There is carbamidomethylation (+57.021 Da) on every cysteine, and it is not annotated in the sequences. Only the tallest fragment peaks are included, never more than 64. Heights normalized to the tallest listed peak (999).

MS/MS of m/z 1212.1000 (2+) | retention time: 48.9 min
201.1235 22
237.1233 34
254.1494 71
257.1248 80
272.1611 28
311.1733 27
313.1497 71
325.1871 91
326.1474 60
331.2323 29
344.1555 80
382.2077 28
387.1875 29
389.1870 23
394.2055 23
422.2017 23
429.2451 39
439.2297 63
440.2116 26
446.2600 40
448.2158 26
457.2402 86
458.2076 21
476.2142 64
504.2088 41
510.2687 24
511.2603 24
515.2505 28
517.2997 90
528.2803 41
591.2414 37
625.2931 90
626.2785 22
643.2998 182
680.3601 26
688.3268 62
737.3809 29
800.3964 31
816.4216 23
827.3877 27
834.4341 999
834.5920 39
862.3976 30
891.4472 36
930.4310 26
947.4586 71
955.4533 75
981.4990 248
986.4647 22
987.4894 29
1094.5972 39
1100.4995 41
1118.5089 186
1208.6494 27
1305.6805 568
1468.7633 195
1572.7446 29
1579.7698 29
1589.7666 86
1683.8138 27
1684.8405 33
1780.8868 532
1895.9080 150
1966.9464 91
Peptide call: AGQSLADPSQYPNLFPGYADALK
Reliability: 99%
PTMs: none | Calculated monoisotopic mass: 2422.1805 Da | Error: +2.0 ppm | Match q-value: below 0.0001 | Protein match: Coatomer subunit beta' (NEZAVI_LOCUS5957, A0A9P0ML86) | Location: 775-797 | Neutral mass: 2422.185 Da | Residues the ladder does not order: A1-Q3, A21-K23
Assigned peaks:
int SL	201.1235
int SLA-H2O	254.1494
b3	257.1248
int SLA	272.1611
int PSQ	313.1497
int PNL	325.1871
b4-H2O	326.1474
y3	331.2323
b4	344.1555
int SLAD	387.1875
a5	429.2451
b5-H2O	439.2297
b5-NH3	440.2116
y4	446.2600
b5	457.2402
int PSQY	476.2142
int PGYAD	504.2088
b6-H2O	510.2687
b6-NH3	511.2603
y5	517.2997
b6	528.2803
b7-H2O	625.2931
b7-NH3	626.2785
b7	643.2998
y6	680.3601
y7	737.3809
y8-H2O	816.4216
b9	827.3877
y8	834.4341
b10	955.4533
y9	981.4990
y10	1094.5972
b11-H2O	1100.4995
b11	1118.5089
y11	1208.6494
y12	1305.6805
y13	1468.7633
b15-NH3	1572.7446
y14-NH3	1579.7698
b15	1589.7666
y15	1683.8138
y16	1780.8868
y17	1895.9080
y18	1966.9464

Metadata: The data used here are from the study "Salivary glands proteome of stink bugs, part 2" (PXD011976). Species of origin: Nezara viridula. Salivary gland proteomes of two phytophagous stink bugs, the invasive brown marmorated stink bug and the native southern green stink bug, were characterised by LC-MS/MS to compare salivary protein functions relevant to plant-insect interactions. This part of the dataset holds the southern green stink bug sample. Cleaved with trypsin. MS instrument: Q Exactive Plus.